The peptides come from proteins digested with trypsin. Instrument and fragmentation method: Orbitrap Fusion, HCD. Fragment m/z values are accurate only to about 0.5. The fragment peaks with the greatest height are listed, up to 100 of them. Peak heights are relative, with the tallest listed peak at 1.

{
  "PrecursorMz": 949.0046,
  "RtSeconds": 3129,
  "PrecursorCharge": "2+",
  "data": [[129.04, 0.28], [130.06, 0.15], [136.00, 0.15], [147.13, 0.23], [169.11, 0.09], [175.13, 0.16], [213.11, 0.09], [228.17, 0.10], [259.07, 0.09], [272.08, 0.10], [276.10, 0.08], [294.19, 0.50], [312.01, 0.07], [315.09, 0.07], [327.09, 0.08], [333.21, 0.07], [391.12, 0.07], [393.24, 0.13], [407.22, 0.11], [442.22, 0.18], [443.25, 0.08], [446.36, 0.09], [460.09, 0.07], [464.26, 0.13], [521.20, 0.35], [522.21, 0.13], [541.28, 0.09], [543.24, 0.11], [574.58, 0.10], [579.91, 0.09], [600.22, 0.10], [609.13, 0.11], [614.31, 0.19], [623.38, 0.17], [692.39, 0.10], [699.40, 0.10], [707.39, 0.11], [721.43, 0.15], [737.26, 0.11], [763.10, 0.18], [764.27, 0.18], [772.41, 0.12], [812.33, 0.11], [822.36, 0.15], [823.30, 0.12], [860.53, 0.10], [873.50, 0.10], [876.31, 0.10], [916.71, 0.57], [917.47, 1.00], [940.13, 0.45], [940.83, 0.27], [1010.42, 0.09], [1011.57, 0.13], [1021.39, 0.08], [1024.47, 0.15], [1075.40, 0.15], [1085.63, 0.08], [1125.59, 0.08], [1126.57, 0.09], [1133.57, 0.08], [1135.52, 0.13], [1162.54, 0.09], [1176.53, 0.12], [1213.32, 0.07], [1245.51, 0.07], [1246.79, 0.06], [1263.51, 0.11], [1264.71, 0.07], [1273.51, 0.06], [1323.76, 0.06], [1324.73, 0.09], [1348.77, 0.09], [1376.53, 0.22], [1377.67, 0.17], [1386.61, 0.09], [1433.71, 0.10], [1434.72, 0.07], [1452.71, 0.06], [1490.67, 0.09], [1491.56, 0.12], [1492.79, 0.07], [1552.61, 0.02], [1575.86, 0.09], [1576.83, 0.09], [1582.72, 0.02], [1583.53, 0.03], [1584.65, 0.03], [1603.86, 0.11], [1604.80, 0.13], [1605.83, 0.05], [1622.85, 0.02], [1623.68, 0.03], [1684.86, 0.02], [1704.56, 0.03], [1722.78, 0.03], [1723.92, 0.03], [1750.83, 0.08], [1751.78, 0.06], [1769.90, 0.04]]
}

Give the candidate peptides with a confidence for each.
  GIRDATSATTTTSLGGLFK, confident

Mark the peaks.
y1-H2O at 129.04, y1 at 147.13, y2-H2O at 276.10, y2 at 294.19, b3 at 327.09, y3 at 407.22, b4 at 442.22, y4-H2O at 446.36, y4 at 464.26, y5 at 521.20, y5 iso1 at 522.21, b6 at 614.31, y7 at 721.43, b8 at 772.41, y8 at 822.36, b9 at 873.50, prec-H2O²⁺ at 940.13, y10 at 1024.47, b11 at 1075.40, y11 at 1125.59, b12 at 1176.53, b13-H2O at 1245.51, b13 at 1263.51, b14 at 1376.53, b14 iso1 at 1377.67, b15 at 1433.71, b15 iso1 at 1434.72, b16 at 1490.67, y16-H2O at 1552.61, b17 at 1603.86, b17 iso1 at 1604.80, a18 at 1722.78, b18 at 1750.83, b18 iso1 at 1751.78